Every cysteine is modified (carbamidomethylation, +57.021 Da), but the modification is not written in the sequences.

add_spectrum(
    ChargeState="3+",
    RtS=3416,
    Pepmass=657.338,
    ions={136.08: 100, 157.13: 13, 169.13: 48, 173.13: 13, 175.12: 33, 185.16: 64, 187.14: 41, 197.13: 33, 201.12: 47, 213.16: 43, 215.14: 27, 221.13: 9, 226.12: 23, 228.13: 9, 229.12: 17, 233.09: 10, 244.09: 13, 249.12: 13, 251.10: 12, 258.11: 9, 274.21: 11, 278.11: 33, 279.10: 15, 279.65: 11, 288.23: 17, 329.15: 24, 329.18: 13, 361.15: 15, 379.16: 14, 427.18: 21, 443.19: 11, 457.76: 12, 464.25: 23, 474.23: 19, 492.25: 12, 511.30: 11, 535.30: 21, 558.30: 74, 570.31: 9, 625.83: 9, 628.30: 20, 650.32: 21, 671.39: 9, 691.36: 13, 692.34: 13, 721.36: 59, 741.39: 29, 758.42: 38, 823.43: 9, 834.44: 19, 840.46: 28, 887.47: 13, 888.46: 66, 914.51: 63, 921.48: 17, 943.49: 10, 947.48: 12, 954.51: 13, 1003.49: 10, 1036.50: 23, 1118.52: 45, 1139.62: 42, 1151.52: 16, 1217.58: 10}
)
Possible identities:
- DRIQDLVNEESLPNATR, 0.99
Monoisotopic mass: 1968.9865 Da | Matched intensity: 19% | Backbone bonds with an ion: 9 of 16 | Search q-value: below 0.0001 | From protein: Serpin (Serine proteinase inhibitor) family protein (MXAN_4276, Q1D4H2) | Protein positions: 213-229 | Protein's organism: Myxococcus xanthus | Measured neutral mass: 1968.992 Da | Order not fixed by the main ion series: D1-D5, P13-T16
What each peak is: 175.12 [y1] | 279.65 [y5^2+] | 558.30 [y5] | 628.30 [b5] | 650.32 [b11^2+] | 671.39 [y6] | 741.39 [b6] | 758.42 [y7] | 823.43 [b7-17] | 840.46 [b7] | 887.47 [y8] | 954.51 [b8]

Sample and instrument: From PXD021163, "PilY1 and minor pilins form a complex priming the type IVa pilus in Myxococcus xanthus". Sample organism: Myxococcus xanthus DK 1622. Recorded for this sample: strain: DK1622 derivative. The protease used was trypsin. Analysis was carried out on Q Exactive.